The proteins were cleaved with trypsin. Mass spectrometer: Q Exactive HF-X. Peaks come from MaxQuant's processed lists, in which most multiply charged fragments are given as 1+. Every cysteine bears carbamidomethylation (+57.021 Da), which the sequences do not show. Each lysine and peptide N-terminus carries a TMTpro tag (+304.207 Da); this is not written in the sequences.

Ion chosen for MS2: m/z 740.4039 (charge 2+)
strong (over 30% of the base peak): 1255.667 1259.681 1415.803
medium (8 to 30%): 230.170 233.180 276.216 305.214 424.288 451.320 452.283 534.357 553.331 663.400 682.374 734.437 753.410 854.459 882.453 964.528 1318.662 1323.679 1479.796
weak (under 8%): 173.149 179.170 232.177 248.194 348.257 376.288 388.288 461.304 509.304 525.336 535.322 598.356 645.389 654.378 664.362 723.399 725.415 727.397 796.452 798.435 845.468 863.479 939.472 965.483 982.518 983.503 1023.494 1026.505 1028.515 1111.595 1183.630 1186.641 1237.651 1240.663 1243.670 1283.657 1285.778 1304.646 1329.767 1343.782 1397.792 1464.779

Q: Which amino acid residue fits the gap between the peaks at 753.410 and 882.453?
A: The interval measures 129.043 and matches glutamate (E), residue mass 129.043.

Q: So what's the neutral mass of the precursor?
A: It comes to 1478.793 Da, via (m/z − 1.00728) × 2.

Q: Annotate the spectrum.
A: b5 = 882.453 | b1 = 452.283 | b3 = 682.374 | y2-CH4SO = 534.357 | b4 = 753.410 | p = 1479.796 | cleaved tag = 305.214 | y1 = 451.320 | a1 = 424.288 | y4-CH4SO = 734.437 | b2 = 553.331 | y3-CH4SO = 663.400 | y6-CH4SO = 964.528 | a5 = 854.459 | b6-CH4SO = 965.483 | a3 = 654.378 | y5-CH4SO = 863.479 | y2 = 598.356 | y4 = 798.435 | a4 = 725.415 | y3 = 727.397 | a2 = 525.336 | b3-H2O = 664.362 | b2-H2O = 535.322

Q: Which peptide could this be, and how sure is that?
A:
- FTEAEM[Oxidation]K: 99%